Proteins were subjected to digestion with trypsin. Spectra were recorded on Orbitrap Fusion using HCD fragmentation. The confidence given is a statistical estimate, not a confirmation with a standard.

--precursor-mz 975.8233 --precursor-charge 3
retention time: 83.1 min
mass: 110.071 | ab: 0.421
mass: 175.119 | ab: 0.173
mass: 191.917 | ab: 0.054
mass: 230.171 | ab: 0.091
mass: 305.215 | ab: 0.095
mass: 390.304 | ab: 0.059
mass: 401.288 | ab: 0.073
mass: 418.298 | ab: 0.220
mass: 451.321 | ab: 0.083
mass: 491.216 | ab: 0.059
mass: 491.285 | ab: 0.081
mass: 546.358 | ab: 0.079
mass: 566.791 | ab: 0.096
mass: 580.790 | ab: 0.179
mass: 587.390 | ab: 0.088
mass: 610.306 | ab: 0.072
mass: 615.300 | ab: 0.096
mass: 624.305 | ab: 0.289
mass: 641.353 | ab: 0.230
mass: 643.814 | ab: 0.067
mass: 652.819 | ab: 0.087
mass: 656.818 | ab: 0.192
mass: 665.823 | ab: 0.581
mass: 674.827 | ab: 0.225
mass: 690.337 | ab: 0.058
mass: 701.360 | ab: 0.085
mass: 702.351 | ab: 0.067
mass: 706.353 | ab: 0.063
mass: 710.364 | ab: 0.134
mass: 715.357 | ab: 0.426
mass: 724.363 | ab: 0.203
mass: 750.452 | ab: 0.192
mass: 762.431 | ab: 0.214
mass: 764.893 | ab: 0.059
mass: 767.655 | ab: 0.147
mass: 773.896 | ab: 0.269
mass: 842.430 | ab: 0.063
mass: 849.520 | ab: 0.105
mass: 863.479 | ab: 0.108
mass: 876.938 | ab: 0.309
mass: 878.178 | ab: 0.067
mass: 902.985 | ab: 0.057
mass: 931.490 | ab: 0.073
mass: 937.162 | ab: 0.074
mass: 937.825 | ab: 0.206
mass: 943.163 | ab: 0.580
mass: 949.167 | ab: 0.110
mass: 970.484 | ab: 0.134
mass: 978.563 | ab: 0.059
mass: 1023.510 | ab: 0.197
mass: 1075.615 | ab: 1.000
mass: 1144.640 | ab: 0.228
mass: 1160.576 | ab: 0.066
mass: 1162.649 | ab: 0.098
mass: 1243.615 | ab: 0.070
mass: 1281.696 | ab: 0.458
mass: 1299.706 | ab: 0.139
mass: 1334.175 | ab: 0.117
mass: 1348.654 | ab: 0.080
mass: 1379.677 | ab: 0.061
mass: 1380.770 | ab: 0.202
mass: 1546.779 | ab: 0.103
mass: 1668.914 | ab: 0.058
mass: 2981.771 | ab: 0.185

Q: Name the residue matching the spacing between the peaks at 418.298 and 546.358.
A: Gap 128.060: glutamine (Q), residue mass 128.059.

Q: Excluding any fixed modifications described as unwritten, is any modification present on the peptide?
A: Yes, this peptide carries a TMTpro tag on the N-terminus, carbamidomethylation on C6 and phosphorylation on S13.

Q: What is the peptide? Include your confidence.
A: [TMTpro]-IQTDTC[Carbamidomethyl]HSTVVHS[Phospho]PEVYSVIIR (prob. 99%)

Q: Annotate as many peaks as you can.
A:
- 110.071: H immonium
- 175.119: y1
- 305.215: whole tag
- 390.304: a1
- 401.288: y3
- 418.298: b1
- 546.358: b2
- 580.790: b7^2+
- 587.390: y5
- 615.300: b8-H2O^2+
- 624.305: b8^2+
- 641.353: y11-H3PO4^2+
- 665.823: b9-H2O^2+
- 674.827: b9^2+
- 690.337: y11^2+
- 715.357: b10-H2O^2+
- 724.363: b10^2+
- 750.452: y6
- 762.431: b4
- 764.893: b11-H2O^2+
- 773.896: b11^2+
- 842.430: b12^2+
- 849.520: y7
- 863.479: b5
- 876.938: b13-H3PO4^2+
- 902.985: y16-H3PO4^2+
- 943.163: p-H3PO4^3+
- 978.563: y8
- 1023.510: b6
- 1075.615: y9
- 1144.640: y10-H3PO4
- 1160.576: b7
- 1281.696: y11-H3PO4
- 1348.654: b9
- 1379.677: y11
- 1380.770: y12-H3PO4
- 1546.779: b11